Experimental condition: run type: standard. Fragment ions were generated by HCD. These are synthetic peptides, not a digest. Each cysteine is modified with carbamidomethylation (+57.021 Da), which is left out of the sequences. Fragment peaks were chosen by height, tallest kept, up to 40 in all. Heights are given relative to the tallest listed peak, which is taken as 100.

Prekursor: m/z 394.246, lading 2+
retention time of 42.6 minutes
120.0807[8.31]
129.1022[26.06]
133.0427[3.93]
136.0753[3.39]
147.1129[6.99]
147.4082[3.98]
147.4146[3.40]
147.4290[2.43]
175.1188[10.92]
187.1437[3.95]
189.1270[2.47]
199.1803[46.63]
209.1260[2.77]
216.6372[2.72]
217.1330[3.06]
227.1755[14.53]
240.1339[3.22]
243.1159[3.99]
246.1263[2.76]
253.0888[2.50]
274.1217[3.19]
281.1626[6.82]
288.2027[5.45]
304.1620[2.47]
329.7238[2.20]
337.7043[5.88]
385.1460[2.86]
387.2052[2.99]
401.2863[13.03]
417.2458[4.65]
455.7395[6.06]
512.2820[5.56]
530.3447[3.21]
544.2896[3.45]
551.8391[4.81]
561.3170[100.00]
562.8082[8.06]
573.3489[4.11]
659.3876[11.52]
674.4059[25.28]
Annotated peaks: 175.1188 [y1 +R], 288.2027 [y2 +L], 401.2863 [y3 +L], 561.3170 [y4 +C], 281.1626 [y4(2+)], 674.4059 [y5 +L], 337.7043 [y5(2+)], 227.1755 [b2 +LL], 387.2052 [b3 +C], 544.2896 [y4-17], 199.1803 [a2], 246.1263 [internal-LC-28], 274.1217 [internal-LC], 133.0427 [Imm-C(cam)]
Best hit: LLCLLR
Probability correct: 98%
Mods: only the fixed ones
Elemental formula: C35H66N10O8S
Theoretical neutral mass: 786.4786 Da
Explained intensity: 65%
Observed mass: 786.477 Da
Stretches of unproven order: none